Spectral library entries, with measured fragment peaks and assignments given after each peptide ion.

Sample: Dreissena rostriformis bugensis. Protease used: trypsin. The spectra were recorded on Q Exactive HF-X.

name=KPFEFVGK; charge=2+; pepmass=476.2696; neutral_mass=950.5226
Ion m/z,I,annotation
101.0712,112,
102.0550,163,E immonium
104.0533,150,
110.0715,240,
120.0809,707,F immonium
129.1023,999,y1-18
130.0864,255,y1-17
136.0757,239,
143.1178,113,
147.1127,376,y1
157.1332,164,
171.1130,94,
175.1192,340,
185.1284,90,
204.1347,232,y2
221.1284,287,
226.1179,130,
233.1656,106,
245.1286,96,
248.1607,98,
249.1243,93,
251.1025,89,
261.1582,88,
374.1716,208,int(PFE)
412.2216,97,y7^2
450.2715,119,y4
458.2618,88,
488.2820,86,
521.2391,190,int(PFEF)
605.2935,151,
669.2892,121,
690.3660,92,
703.3730,265,
711.4017,110,
726.3845,158,y6
767.4212,129,
775.4019,245,
823.4310,292,y7
838.4525,196,
839.4061,127,
How sure: 99%

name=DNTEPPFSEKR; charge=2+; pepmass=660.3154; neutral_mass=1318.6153
Ion m/z,I,annotation
101.0712,115,
110.0716,54,
129.1023,153,
136.0759,71,
147.0761,61,
147.1129,64,
175.1191,116,y1
212.0669,43,b2-18
213.0860,47,
216.0980,43,int(NT)
230.0772,248,b2
246.1560,49,
285.1180,67,
295.1034,42,
296.0861,47,
303.1306,52,a3
303.2138,119,y2
310.1749,54,
313.1142,250,b3-18
327.1662,68,
331.1242,151,b3
382.2082,182,y6^2
430.7345,495,y7^2
442.1547,73,b4-18
458.2064,51,
486.2511,47,y8-18^2
519.2867,44,y4
558.2532,43,int(PPFSE)
564.2549,52,b10-18^2
610.3195,109,
643.3343,96,
666.3557,55,y5
686.3523,58,int(PPFSEK)
763.4083,221,y6
773.3846,87,
843.4374,56,y7-17
860.4619,999,y7
902.4292,45,
989.5051,62,y8
1017.4517,93,
How sure: 99%

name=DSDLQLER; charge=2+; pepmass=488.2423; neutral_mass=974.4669
Ion m/z,I,annotation
102.0555,189,E immonium
110.0716,456,
120.0810,361,
129.1024,963,
130.0501,218,
130.0864,296,
136.0757,176,
147.1129,497,
157.0610,132,
175.0718,644,a2
175.1195,805,y1
183.1132,129,
183.1495,223,
185.0561,537,b2-18
201.1237,732,int(DL-28)
202.0829,129,
203.0665,328,b2
226.1196,256,
226.1550,206,
228.0974,144,
229.1187,284,int(DL)
230.0778,182,
244.1660,999,
260.1976,279,
300.0829,579,b3-18
304.1629,216,y2
318.0933,466,b3
355.1973,120,
417.2454,678,y3
527.2938,194,y4-18
528.2793,263,y4-17
545.3046,919,y4
658.3878,699,y5
673.3954,153,
685.3635,169,
745.4186,263,
746.4202,685,
773.4134,779,y6
870.4269,156,
875.4643,209,
How sure: 99%